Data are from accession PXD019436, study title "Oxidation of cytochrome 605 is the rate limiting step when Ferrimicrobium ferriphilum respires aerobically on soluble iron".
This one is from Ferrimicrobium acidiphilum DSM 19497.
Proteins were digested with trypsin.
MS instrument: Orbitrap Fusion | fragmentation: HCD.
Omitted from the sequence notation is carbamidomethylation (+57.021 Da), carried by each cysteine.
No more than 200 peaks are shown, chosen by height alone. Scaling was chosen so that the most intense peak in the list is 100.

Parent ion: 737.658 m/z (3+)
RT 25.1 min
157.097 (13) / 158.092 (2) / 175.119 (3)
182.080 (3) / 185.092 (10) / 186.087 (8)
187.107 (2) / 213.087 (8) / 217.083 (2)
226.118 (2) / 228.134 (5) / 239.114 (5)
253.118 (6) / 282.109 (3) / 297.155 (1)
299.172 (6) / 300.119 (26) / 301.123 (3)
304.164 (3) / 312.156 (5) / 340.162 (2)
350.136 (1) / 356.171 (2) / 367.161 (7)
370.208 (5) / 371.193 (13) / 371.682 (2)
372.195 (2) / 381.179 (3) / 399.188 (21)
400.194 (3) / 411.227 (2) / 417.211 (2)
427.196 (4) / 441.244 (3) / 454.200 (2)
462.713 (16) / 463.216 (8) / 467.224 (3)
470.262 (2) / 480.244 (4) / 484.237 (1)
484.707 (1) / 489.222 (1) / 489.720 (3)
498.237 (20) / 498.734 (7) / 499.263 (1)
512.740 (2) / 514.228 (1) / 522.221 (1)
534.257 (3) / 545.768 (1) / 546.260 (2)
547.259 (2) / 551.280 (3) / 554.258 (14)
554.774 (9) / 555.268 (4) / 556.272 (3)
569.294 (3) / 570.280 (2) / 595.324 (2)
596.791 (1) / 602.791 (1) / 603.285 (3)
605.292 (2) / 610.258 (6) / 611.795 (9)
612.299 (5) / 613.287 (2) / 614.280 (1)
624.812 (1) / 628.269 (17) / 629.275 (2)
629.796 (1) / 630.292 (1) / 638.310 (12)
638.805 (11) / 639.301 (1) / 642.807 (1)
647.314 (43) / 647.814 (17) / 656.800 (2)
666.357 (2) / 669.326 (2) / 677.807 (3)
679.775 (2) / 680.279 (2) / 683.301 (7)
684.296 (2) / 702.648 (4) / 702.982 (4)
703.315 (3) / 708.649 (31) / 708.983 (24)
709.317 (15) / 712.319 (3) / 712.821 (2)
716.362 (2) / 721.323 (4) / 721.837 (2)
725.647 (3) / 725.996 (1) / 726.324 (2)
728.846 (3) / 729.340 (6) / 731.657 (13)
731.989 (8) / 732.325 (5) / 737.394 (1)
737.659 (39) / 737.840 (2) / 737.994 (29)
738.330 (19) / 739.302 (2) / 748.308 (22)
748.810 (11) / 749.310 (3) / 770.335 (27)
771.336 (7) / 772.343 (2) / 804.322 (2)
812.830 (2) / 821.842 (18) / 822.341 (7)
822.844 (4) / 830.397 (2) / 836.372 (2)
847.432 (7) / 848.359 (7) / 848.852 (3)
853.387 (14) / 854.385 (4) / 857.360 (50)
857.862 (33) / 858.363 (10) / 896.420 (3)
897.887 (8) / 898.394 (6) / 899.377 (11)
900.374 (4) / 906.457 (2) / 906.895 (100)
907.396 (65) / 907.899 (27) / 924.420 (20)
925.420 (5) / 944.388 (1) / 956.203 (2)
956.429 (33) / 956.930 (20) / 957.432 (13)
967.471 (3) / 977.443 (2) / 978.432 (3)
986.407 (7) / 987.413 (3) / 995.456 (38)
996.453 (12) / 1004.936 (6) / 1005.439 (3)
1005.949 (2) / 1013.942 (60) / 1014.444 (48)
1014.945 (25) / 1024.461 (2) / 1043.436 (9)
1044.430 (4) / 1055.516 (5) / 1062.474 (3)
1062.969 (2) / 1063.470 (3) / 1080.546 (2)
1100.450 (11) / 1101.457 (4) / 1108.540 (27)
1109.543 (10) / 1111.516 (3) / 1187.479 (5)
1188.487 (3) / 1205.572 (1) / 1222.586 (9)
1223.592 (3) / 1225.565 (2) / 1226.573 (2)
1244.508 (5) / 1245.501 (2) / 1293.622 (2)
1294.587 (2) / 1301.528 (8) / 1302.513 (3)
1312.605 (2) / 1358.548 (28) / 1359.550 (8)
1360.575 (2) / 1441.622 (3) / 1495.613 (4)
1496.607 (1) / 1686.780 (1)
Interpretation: SPDVVAFHGGGSGGSESESYER
ID confidence: 99%
Competing matches: -
Mods: none
Formula: C92H135N27O37
Calculated mass: 2209.9512 Da
Explained intensity: 68%
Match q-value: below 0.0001
Organism: Ferrimicrobium acidiphilum
Neutral mass: 2209.952 Da
Order taken from the database: none
Fragment assignments: {"175.119": "y1+", "304.164": "y2+", "467.224": "y3+", "554.258": "y4+", "683.301": "y5+", "770.335": "y6+", "899.377": "y7+", "986.407": "y8+", "1043.436": "y9+", "522.221": "y9++", "1100.450": "y10+", "1187.479": "y11+", "1244.508": "y12+", "1301.528": "y13+", "1358.548": "y14+", "679.775": "y14++", "1495.613": "y15+", "748.308": "y15++", "821.842": "y16++", "857.360": "y17++", "906.895": "y18++", "956.429": "y19++", "1013.942": "y20++", "1062.474": "y21++", "708.649": "y21+++", "185.092": "b2+", "300.119": "b3+", "399.188": "b4+", "569.294": "b6+", "716.362": "b7+", "967.471": "b10+", "484.237": "b10++", "512.740": "b11++", "1111.516": "b12+", "1225.565": "b14+", "613.287": "b14++", "1312.605": "b15+", "656.800": "b15++", "1441.622": "b16+", "721.323": "b16++", "158.092": "y1-NH3+", "484.707": "y8-H2O++", "739.302": "y15-H2O++", "812.830": "y16-H2O++", "848.359": "y17-H2O++", "897.887": "y18-H2O++", "1004.936": "y20-H2O++", "282.109": "b3-H2O+", "381.179": "b4-H2O+", "480.244": "b5-H2O+", "551.280": "b6-H2O+", "547.259": "b12-H2O++", "1294.587": "b15-H2O+", "712.319": "b16-H2O++", "157.097": "a2+", "371.193": "a4+", "731.657": "precursor-H2O+++", "737.659": "precursor+++", "213.087": "int. PD", "217.083": "int. SE", "312.156": "int. PDV", "356.171": "int. AFH", "411.227": "int. PDVV", "301.123": "b3+ isotope", "372.195": "a4+ isotope", "400.194": "b4+ isotope", "680.279": "y14++ isotope", "708.983": "y21+++ isotope", "709.317": "y21+++ 2nd isotope", "712.821": "b16-H2O++ isotope", "731.989": "precursor-H2O+++ isotope", "732.325": "precursor-H2O+++ 2nd isotope", "737.994": "precursor+++ isotope", "738.330": "precursor+++ 2nd isotope", "748.810": "y15++ isotope", "749.310": "y15++ 2nd isotope", "771.336": "y6+ isotope", "772.343": "y6+ 2nd isotope", "822.341": "y16++ isotope", "822.844": "y16++ 2nd isotope", "857.862": "y17++ isotope", "858.363": "y17++ 2nd isotope", "898.394": "y18-H2O++ isotope", "900.374": "y7+ isotope", "907.396": "y18++ isotope", "907.899": "y18++ 2nd isotope", "956.930": "y19++ isotope", "957.432": "y19++ 2nd isotope", "987.413": "y8+ isotope", "1005.439": "y20-H2O++ isotope", "1005.949": "y20-H2O++ 2nd isotope", "1014.444": "y20++ isotope", "1014.945": "y20++ 2nd isotope", "1062.969": "y21++ isotope", "1063.470": "y21++ 2nd isotope", "1101.457": "y10+ isotope", "1188.487": "y11+ isotope", "1226.573": "b14+ isotope", "1245.501": "y12+ isotope", "1359.550": "y14+ isotope", "1496.607": "y15+ isotope"}